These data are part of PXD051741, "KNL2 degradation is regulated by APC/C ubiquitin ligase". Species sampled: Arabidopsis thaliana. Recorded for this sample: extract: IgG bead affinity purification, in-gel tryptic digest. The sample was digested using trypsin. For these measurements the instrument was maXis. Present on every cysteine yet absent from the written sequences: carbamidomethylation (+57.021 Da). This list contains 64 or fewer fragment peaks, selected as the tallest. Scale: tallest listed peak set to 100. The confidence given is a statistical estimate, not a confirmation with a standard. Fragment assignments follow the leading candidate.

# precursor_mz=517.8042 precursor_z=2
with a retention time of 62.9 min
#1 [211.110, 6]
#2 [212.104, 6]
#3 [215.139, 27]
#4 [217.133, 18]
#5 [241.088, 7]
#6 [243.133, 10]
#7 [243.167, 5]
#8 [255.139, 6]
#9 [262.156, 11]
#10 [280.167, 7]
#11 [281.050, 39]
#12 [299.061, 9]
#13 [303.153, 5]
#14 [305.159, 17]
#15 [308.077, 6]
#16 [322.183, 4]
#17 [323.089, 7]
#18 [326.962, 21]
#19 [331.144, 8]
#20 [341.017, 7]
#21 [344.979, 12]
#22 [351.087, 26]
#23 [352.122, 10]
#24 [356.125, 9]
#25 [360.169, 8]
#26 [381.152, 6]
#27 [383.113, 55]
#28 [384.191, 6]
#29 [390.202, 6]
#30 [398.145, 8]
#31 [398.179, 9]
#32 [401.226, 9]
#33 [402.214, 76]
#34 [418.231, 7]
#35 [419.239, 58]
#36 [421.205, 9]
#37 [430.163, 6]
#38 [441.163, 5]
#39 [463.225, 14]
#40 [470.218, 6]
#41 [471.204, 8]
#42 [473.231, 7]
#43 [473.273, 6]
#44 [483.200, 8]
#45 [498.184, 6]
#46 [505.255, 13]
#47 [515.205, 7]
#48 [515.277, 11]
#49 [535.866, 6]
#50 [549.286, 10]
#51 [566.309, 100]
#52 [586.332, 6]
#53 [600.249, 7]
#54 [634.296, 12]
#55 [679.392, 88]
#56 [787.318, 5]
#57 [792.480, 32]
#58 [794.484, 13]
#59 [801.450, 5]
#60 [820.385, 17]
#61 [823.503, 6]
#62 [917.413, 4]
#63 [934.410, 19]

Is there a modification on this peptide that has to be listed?
The answer is no.

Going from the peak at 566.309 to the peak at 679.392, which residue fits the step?
The difference is 113.083, which corresponds to leucine or isoleucine (L/I), residue mass 113.084.

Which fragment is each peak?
[(322.18, "y2 +FR"), (419.24, "y3 +P"), (566.31, "y4 +F"), (679.39, "y5 +I"), (792.48, "y6 +I"), (243.13, "b2 +EL"), (305.16, "y2-NH3"), (401.23, "y3-H2O"), (402.21, "y3-NH3"), (549.29, "y4-NH3"), (215.14, "a2")]

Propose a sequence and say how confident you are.
ELIIFPFR 99%

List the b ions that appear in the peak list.
b2.